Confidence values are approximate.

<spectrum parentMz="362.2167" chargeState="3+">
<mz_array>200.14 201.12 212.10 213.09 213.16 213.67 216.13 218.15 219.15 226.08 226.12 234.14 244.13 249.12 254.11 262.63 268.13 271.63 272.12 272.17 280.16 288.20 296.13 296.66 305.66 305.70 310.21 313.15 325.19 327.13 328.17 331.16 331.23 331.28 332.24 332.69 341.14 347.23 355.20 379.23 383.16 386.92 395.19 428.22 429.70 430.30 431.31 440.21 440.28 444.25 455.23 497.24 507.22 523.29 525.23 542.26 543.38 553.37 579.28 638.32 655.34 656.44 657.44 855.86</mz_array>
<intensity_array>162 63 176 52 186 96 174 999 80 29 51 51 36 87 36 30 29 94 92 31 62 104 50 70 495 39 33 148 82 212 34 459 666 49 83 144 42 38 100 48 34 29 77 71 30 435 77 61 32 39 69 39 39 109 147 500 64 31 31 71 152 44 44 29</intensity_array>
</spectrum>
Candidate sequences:
- SKDPNIVIAK: firm, 99%
Elemental formula: C48H85N13O15
Error: -0.5 ppm
Explained intensity: 64%
Cleavages seen: 7 of 9
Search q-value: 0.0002
Protein match: Protein disulfide-isomerase A3 (Pdia3, P11598)
Protein positions: 424-433
Species: Rattus norvegicus
Observed mass: 1083.628 Da
Stretches of unproven order: S1-K2, A9-K10
Peak labels: y2+ = 218.15 | y3+ = 331.23 | y4+ = 430.30 | y5+ = 543.38 | y6+ = 657.44 | b2+ = 216.13 | b3+ = 331.16 | b4+ = 428.22 | b5+ = 542.26 | b5++ = 271.63 | b6+ = 655.34 | b6++ = 328.17 | y2-H2O+ = 200.14 | y2-NH3+ = 201.12 | b3-H2O+ = 313.15 | b5-NH3+ = 525.23 | b5-H2O++ = 262.63 | b6-NH3+ = 638.32 | int PN = 212.10 | int IV = 213.16 | int KD = 244.13 | int DPN = 327.13 | int DPNI = 440.21

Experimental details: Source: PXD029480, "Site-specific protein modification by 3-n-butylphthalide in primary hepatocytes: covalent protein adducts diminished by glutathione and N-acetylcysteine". Sample source (organism): Rattus norvegicus. Enzyme: trypsin. Mass spectrometer used: Q Exactive HF-X.